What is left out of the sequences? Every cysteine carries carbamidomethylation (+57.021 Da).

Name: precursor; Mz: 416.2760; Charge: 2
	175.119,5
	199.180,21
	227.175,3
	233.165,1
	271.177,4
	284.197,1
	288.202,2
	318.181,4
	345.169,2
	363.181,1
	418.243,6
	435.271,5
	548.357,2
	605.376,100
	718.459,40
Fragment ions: y1 +R (175.119); y2 +I (288.202); y3 +F (435.271); y4 +L (548.357); y5 +G (605.376); y6 +L (718.459); b2 +IL (227.175); b3 +G (284.197); y2-NH3 (271.177); y3-NH3 (418.243); a2 (199.180); GLF internal (318.181)
Hits:
1) ILGLFIR (prob. 0.99)
Molecular formula: C41H70N10O8 | Monoisotopic mass: 830.5378 Da | Precursor mass error: -0.4 ppm | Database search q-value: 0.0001 | Species: Homo sapiens | Measured neutral mass: 830.537 Da | Residues the ladder does not order: none

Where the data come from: The sample comes from Homo sapiens. Experimental condition: material: kidney glomeruli (laser-microdissected, FFPE biopsy); clinical group: membranous nephropathy. Protease used: trypsin. Recorded on Q Exactive.